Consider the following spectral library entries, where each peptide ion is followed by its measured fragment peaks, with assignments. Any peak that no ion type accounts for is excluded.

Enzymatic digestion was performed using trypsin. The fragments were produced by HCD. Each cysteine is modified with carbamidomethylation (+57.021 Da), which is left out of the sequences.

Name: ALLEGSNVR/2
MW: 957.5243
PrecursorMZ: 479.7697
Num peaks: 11
157.133 60 a2
175.119 12 y1
185.128 48 b2
215.139 17 internal-LE-CO
243.134 15 internal-LE
298.212 9 b3
475.263 5 y4
532.283 88 y5
643.315 11 y6-H2O
661.326 100 y6
774.409 89 y7
Reliability: 0.99

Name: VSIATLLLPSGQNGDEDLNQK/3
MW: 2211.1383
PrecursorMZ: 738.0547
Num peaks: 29
185.092 10 internal-PS
227.175 8 internal-LL
258.144 9 y2-NH3
282.181 14 b3-H2O
328.222 11 internal-TLL
355.197 11 internal-LPSG
370.172 15 internal-PSGQ
389.214 17 y3
399.260 14 internal-IATL
454.265 9 b5-H2O
502.298 16 y4
567.349 20 b6-H2O
585.360 11 b6
617.324 12 y5
680.433 21 b7-H2O
692.309 8 y13-H2O^2
692.803 25 y13-NH3^2
698.443 11 b7
701.315 100 y13^2
746.367 19 y6
757.857 34 y14^2
861.394 12 y7
918.415 37 y8
1015.432 8 y9-NH3
1032.458 33 y9
1217.537 15 y11
1304.570 17 y12
1384.600 12 y13-NH3
1401.621 36 y13
Reliability: 0.99

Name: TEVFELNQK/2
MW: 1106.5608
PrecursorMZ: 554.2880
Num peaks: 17
120.081 7 immonium F
129.102 28 y1-H2O
147.113 9 y1
203.102 64 a2
219.149 7 internal-VF-CO
231.097 100 b2
247.144 5 internal-VF
275.171 7 y2
277.118 6 internal-FE
330.166 13 b3
372.188 7 y3-NH3
376.186 6 internal-EVF
389.214 17 y3
502.298 23 y4
631.340 30 y5
778.408 75 y6
877.476 67 y7
Reliability: 0.99